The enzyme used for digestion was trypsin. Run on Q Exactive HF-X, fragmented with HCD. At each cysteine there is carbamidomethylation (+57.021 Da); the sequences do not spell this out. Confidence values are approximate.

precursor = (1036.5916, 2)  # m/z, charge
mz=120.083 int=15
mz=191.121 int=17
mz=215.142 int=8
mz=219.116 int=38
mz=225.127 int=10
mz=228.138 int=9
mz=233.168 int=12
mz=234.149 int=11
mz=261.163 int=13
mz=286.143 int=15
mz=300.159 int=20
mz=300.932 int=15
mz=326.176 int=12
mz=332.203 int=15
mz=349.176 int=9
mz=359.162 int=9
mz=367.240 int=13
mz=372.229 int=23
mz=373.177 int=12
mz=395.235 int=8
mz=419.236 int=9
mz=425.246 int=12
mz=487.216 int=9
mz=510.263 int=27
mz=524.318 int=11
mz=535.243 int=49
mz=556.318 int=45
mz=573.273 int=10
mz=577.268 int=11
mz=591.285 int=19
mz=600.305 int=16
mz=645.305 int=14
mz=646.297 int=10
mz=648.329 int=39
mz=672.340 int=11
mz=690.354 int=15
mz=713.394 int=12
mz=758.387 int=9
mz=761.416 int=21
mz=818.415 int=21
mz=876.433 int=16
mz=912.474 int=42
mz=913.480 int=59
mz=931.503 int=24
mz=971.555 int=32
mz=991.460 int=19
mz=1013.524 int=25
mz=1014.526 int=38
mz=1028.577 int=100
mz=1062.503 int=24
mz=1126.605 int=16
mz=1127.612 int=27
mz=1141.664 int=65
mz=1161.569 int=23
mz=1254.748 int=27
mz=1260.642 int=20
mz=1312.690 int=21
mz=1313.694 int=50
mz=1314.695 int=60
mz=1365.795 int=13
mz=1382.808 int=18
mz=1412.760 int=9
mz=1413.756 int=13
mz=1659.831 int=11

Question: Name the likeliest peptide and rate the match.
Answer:
1. AFISGDVQILGPIIIGEDSK [90%]

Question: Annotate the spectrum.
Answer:
120.083 Imm-F
191.121 a2
219.116 b2
228.138 int VQ
233.168 int FI-CO
234.149 y2
261.163 int FI
332.203 b3
349.176 y3
359.162 int SGDV
373.177 int ISGD
419.236 b4
535.243 y5
573.273 b6-H2O
591.285 b6
648.329 y6
672.340 b7-H2O
690.354 b7
761.416 y7
818.415 b8
931.503 b9
971.555 y9
1028.577 y10
1141.664 y11
1254.748 y12
1382.808 y13
Likely co-fragmented peptide: ELGIDMVWLTPMQPSPQK/2 at m/z 1035.54, with b3 300.159, y3 372.229, y5 556.318, b7 758.387, y8 912.474, y9 1013.524, y10 1126.605, y11 1312.690